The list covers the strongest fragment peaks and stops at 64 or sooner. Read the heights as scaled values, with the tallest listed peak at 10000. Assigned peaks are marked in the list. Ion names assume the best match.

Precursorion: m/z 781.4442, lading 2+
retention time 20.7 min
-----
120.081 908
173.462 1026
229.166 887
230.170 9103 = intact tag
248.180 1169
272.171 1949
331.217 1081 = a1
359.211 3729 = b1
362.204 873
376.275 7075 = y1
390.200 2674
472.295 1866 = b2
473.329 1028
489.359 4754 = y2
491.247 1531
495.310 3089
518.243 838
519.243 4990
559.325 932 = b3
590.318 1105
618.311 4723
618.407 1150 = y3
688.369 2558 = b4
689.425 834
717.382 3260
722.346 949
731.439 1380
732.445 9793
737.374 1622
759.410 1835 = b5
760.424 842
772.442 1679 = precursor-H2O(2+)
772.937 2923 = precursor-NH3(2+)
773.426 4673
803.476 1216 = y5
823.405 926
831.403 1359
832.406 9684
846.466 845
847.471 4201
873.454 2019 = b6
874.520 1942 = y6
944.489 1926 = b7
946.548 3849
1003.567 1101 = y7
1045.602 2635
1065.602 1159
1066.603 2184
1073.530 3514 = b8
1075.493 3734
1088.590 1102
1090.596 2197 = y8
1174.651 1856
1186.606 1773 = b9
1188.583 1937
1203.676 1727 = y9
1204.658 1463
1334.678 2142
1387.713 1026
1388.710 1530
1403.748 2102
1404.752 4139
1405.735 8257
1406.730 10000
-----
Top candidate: (tmt)-ELSEANAEIK(tmt)
Conf.: 0.99
PTMs: a TMT 6/10/11-plex tag on the N-terminus and a TMT 6/10/11-plex tag on K10; Calculated mass: 1560.8765 Da; Precursor error: -1.7 ppm; Backbone bonds with an ion: 9 of 9; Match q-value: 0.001; Measured neutral mass: 1560.874 Da; Stretches of unproven order: none

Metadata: The analysed material came from Arabidopsis thaliana. The sample: material: seedling. Proteolysis was carried out with trypsin. Precursors were fragmented using HCD; instrument: Q Exactive.